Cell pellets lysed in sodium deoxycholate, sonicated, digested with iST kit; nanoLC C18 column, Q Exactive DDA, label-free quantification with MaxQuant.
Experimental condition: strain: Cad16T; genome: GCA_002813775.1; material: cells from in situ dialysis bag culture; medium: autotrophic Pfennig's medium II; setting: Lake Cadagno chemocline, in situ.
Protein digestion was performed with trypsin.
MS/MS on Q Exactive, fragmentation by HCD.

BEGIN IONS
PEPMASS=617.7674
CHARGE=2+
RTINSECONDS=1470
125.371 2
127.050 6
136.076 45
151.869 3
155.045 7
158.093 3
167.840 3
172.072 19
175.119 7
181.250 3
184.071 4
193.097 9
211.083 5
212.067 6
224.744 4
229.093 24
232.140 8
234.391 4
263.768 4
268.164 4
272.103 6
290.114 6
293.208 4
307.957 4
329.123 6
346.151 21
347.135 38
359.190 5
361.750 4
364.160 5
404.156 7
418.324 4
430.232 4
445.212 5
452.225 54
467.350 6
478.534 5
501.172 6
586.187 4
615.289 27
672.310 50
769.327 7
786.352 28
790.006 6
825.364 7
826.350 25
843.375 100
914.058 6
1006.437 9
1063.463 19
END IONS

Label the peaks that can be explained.
immonium Y at 136.076; b2-NH3 at 155.045; y1-NH3 at 158.093; b2 at 172.072; y1 at 175.119; b3-H2O at 211.083; b3-NH3 at 212.067; b3 at 229.093; y2 at 232.140; y4 at 452.225; y5 at 615.289; y6 at 672.310; y7-NH3 at 769.327; y7 at 786.352; y8-NH3 at 826.350; y8 at 843.375; y9 at 1006.437; y10 at 1063.463

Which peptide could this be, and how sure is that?
GNGYGNGYGYGR
Match probability: 99%
Next best: none in contention